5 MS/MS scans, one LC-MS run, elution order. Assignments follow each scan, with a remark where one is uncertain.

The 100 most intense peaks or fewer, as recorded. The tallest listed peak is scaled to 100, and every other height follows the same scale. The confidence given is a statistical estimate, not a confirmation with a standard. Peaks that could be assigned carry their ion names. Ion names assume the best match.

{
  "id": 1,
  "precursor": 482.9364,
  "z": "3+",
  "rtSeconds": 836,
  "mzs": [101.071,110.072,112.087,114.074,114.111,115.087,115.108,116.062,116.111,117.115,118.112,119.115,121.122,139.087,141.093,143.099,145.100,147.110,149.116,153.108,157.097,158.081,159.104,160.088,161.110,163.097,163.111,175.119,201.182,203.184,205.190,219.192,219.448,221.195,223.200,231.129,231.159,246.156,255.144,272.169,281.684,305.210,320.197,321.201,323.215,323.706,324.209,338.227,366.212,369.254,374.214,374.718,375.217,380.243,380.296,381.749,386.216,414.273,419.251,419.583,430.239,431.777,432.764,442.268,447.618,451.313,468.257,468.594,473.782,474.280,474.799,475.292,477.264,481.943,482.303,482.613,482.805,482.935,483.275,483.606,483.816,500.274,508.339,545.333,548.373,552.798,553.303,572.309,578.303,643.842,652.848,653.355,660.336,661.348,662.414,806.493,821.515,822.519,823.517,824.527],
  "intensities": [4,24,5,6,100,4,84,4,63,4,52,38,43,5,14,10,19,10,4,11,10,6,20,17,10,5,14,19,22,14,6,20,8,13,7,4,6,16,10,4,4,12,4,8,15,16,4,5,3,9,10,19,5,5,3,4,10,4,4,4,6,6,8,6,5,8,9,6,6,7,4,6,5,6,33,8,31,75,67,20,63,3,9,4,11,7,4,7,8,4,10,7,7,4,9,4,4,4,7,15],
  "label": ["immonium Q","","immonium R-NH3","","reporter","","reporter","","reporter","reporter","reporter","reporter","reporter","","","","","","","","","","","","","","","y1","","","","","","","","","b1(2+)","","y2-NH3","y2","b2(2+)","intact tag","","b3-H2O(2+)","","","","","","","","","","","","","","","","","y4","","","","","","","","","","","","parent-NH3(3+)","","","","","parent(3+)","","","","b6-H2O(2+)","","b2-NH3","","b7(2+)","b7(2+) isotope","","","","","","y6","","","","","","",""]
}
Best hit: [iTRAQ8plex]-RTPQTESAPR (confidence 0.70)

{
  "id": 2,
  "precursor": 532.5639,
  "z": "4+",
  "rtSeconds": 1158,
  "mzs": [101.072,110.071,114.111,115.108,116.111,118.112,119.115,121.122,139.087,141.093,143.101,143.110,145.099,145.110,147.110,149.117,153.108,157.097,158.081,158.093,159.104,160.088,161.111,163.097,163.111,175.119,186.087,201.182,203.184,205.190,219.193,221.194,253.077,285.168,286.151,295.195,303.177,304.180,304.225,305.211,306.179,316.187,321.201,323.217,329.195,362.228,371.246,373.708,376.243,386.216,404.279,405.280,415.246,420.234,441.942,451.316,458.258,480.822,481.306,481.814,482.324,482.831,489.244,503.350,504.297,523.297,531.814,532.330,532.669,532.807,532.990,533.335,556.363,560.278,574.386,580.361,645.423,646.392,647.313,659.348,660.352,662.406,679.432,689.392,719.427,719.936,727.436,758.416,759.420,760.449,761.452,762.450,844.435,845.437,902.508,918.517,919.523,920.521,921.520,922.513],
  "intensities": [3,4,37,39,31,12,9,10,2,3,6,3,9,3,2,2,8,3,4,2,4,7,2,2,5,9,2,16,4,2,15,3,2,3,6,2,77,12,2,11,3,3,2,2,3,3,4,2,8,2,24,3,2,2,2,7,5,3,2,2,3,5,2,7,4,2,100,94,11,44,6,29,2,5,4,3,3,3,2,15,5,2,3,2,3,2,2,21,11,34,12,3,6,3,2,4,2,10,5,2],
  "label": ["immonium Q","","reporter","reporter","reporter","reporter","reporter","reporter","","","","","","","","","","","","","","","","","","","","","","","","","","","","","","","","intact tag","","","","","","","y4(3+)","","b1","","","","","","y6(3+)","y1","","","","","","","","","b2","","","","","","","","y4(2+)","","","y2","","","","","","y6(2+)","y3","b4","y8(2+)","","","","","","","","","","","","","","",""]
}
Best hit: [iTRAQ8plex]-AQGQGGPN[Deamidated]K[iTRAQ8plex]VEK[iTRAQ8plex] selected as M+1 (confidence 0.75)

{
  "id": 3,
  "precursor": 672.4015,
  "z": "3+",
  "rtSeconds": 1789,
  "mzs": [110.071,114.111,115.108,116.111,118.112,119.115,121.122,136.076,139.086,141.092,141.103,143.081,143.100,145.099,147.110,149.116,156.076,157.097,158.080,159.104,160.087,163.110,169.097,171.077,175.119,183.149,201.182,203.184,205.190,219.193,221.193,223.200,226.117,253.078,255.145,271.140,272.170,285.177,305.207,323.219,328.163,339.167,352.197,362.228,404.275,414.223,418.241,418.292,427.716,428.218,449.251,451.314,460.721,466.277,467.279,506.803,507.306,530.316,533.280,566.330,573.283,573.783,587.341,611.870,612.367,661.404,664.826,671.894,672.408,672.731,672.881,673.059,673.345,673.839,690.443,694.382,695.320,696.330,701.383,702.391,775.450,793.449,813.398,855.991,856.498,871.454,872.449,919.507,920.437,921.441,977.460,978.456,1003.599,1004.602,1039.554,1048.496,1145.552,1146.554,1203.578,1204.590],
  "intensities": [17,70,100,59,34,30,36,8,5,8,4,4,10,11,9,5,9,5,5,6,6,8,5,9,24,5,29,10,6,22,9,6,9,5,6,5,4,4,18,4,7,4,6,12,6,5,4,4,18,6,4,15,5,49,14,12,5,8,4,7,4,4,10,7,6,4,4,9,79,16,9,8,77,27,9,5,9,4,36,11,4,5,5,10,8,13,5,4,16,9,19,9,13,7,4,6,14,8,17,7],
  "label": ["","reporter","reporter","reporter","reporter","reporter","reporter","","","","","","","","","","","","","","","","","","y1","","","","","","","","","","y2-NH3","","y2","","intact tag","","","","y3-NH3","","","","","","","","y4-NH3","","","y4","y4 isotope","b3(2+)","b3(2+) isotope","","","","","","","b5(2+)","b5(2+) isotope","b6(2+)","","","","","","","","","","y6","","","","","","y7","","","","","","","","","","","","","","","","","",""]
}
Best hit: [iTRAQ8plex]-C[Propionamide]TK[iTRAQ8plex]PIVVEPPPR (confidence 0.90)
Modifications: an iTRAQ 8-plex tag on the N-terminus, propionamide on C1 and an iTRAQ 8-plex tag on K3; Precursor error: -1.6 ppm; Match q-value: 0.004

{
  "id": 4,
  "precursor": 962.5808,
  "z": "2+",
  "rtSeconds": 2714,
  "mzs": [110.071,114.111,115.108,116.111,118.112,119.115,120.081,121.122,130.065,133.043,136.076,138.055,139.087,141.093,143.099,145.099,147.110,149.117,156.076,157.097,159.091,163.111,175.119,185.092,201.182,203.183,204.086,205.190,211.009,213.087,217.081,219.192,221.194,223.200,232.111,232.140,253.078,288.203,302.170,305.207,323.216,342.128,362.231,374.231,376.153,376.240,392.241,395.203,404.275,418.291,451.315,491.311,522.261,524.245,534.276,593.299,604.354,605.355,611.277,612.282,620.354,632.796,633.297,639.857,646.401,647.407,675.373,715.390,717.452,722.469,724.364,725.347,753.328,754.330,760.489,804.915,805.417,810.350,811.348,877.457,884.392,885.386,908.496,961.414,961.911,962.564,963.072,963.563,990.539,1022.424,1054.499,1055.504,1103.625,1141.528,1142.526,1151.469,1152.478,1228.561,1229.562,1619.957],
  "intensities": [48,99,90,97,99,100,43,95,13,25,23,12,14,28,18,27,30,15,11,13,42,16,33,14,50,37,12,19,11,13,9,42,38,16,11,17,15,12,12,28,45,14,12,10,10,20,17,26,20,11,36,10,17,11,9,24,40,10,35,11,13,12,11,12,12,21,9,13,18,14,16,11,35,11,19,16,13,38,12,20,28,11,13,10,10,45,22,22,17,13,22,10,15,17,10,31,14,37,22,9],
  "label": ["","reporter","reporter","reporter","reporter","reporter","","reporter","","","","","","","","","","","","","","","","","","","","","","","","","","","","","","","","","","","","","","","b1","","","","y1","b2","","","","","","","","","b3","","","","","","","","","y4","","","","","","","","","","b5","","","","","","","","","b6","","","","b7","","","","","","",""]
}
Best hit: [iTRAQ8plex]-SVEQEILVTGIK[iTRAQ8plex] (confidence 0.90)
Modifications: an iTRAQ 8-plex tag on the N-terminus and an iTRAQ 8-plex tag on K12; Precursor error: -1.6 ppm; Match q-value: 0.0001; Cleavage: one end was not made by the enzyme

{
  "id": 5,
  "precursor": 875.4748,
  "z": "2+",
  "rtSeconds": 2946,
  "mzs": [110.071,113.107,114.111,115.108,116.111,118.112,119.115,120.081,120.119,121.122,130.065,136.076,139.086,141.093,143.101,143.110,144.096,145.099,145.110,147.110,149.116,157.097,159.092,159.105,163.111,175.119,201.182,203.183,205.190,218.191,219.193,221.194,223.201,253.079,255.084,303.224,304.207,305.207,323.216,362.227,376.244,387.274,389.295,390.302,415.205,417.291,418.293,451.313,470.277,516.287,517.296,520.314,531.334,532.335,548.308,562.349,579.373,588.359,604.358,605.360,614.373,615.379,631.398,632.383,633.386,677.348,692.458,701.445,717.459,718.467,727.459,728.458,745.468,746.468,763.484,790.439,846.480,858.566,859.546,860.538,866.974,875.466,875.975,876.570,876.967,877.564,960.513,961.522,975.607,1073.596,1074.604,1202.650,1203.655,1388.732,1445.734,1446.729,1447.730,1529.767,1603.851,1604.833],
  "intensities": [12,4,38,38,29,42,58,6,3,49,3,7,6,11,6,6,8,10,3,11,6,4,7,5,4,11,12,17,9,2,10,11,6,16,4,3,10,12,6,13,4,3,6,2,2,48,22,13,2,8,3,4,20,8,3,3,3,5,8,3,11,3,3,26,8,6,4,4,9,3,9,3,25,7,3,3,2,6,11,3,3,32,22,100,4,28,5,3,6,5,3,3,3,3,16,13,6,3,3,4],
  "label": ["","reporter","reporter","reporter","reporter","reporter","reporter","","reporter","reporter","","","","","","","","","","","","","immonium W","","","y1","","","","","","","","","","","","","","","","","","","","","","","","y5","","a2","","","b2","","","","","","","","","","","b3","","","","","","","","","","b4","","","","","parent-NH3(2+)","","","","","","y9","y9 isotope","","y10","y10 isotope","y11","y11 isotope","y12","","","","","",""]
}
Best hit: [iTRAQ8plex]-GWEITTIEGLGNR (confidence 0.90)
Modifications: an iTRAQ 8-plex tag on the N-terminus; Precursor error: -0.8 ppm; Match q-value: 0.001; Cleavage: one end was not made by the enzyme

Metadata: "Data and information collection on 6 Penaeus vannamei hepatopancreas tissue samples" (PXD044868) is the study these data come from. The sample was prepared from Penaeus vannamei. The sample: material: hepatopancreas; treatment: white spot syndrome virus infection; time: 12 h post infection. The proteins underwent trypsin digestion. Run on Q Exactive HF.